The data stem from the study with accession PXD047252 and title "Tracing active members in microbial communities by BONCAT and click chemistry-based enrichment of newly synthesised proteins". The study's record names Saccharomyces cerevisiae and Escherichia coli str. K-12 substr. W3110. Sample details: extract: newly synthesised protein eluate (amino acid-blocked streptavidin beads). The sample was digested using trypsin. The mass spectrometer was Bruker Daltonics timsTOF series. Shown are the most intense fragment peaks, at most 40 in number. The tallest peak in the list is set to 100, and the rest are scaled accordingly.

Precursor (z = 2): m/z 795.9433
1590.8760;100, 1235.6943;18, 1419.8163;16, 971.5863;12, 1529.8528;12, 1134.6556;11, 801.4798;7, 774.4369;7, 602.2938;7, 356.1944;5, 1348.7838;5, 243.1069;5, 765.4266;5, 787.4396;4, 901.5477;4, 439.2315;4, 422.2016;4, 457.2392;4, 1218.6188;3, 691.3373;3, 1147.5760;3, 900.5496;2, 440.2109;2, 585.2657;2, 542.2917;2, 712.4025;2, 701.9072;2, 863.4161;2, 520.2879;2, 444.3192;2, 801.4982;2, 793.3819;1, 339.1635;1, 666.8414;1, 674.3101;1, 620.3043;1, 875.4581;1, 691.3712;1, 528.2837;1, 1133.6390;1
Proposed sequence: (carb)-QALTYAVNKDAIIK [85%]
Modifications: carbamylation on the N-terminus
Chemical formula: C71H119N19O22
Error: -3.6 ppm
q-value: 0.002
Protein match: Dipeptide-binding protein (dppA, P23847)
Location: 311-324
Organism: Escherichia coli
Precursor neutral mass: 1589.872 Da
Order taken from the database: N8-D10, I12-K14
Marked peaks: y4 (444.32) | y7 (801.48) | y8 (900.55) | y9 (971.59) | y10 (1134.66) | y11 (1235.69) | y12 (1348.78) | y13 (1419.82) | b2 (243.11) | b3 (356.19) | b4 (457.24) | b5 (620.30) | b6 (691.34) | b10 (1147.58) | b11 (1218.62) | y13-NH3²⁺ (701.91) | b3-NH3 (339.16) | b4-H2O (439.23) | b4-NH3 (440.21) | b5-H2O (602.29) | b6-NH3 (674.31) | precursor-NH3²⁺ (787.44) | precursor (1590.88)